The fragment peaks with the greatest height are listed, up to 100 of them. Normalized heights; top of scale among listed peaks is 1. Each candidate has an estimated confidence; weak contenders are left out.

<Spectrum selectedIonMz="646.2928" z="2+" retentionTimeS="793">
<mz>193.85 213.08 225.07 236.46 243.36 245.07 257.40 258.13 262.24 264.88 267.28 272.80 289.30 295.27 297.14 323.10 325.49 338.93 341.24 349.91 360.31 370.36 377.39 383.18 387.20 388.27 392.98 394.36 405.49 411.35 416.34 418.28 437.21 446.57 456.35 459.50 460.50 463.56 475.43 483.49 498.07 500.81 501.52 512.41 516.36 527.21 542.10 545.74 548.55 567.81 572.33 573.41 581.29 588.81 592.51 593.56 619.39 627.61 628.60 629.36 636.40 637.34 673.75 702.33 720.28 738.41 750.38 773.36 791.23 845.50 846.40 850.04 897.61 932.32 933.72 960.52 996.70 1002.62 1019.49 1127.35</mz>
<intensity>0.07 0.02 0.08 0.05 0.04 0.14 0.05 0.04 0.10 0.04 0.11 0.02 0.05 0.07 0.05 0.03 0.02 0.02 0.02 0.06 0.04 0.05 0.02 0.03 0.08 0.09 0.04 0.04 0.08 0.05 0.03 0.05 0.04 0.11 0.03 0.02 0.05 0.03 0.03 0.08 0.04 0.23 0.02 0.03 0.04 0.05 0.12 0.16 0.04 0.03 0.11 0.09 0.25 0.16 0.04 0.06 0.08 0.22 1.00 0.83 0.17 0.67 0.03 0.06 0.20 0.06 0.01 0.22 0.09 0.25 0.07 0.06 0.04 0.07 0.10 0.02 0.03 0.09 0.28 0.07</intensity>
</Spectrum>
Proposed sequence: GSGASSGDTAPAADK [0.99]
Modified residues: none
Bond coverage: 8 of 14
Protein match: Alpha-1,2-mannosyltransferase ALG9 (ALG9, Q9H6U8)
Organism: Homo sapiens
Order not fixed by the main ion series: G1-G3, G7-D8, P11-A13, D14-K15
Annotated peaks: [(245.07, "a4+ or y2-NH3+"), (262.24, "y2+"), (360.31, "b5+"), (387.20, "y4-NH3+"), (545.74, "y12++"), (572.33, "y6+"), (619.39, "b8+"), (637.34, "p-H2O++"), (702.33, "b9-H2O+"), (720.28, "b9+"), (773.36, "b10-H2O+"), (791.23, "b10+"), (845.50, "y9+"), (846.40, "y9+ 13C"), (932.32, "y10+"), (1019.49, "y11+")]

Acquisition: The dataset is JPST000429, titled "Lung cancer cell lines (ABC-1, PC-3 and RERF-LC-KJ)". The origin of the sample is Homo sapiens. Conditions of this sample: strain: ABC-1; material: cells; health: lung adenocarcinoma. The protease used was trypsin. These are CID spectra acquired on LTQ Orbitrap. Low-resolution MS/MS; allow 0.5 m/z on fragment masses.